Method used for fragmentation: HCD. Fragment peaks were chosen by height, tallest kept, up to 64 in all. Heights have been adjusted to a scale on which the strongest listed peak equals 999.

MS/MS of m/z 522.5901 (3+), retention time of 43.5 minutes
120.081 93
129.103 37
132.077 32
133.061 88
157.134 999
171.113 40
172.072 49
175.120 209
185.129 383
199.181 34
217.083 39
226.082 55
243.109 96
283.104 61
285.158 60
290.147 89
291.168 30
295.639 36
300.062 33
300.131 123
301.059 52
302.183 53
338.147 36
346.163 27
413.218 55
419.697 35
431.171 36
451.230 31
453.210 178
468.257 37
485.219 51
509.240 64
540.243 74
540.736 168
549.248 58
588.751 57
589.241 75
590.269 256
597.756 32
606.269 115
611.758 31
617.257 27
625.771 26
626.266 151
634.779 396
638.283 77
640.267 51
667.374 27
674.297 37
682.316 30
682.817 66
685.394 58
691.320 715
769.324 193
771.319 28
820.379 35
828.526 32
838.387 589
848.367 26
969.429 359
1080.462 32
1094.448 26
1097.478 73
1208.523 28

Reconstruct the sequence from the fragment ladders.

The 3+ precursor at m/z 522.5901 corresponds to a neutral mass of 1564.748 Da.

y series, read from the C-terminus, starting from water plus a proton (19.018):
y1 175.120: +156.102 = R
y2 290.147: +115.027 = D
y3 453.210: +163.063 = Y
y4 590.269: +137.059 = H
y5 691.320: +101.051 = T
y6 838.387: +147.067 = F
y7 969.429: +131.042 = M
y8 1097.478: +128.049 = Q
Mass difference, last y ion to MH+: 468.28 = a gap that this step does not resolve

Sequence with mass gaps: [468.28]QMFTHYDR.

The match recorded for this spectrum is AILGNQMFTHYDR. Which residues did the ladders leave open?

The gap of 468.28 is AILGN, calculated 468.270.
Calculated mass 1564.746 Da; observed 1564.748 Da.

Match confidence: very high
Peak assignments: 120.081: imm F; 157.134: a2; 171.113: internal LG; 172.072: internal GN; 175.120: y1; 185.129: b2; 243.109: internal NQ; 285.158: internal LGN; 290.147: y2; 295.639: y4++; 300.131: internal GNQ; 346.163: y5++; 413.218: internal LGNQ; 419.697: y6++; 431.171: internal GNQM; 453.210: y3; 485.219: y7++; 540.243: y8-H2O++; 540.736: y8-NH3++; 549.248: y8++; 590.269: y4; 597.756: y9-NH3++; 606.269: y9++; 625.771: y10-H2O++; 626.266: y10-NH3++; 634.779: y10++; 674.297: y5-NH3; 682.316: y11-H2O++; 691.320: y5; 820.379: y6-H2O; 838.387: y6; 969.429: y7; 1080.462: y8-NH3; 1097.478: y8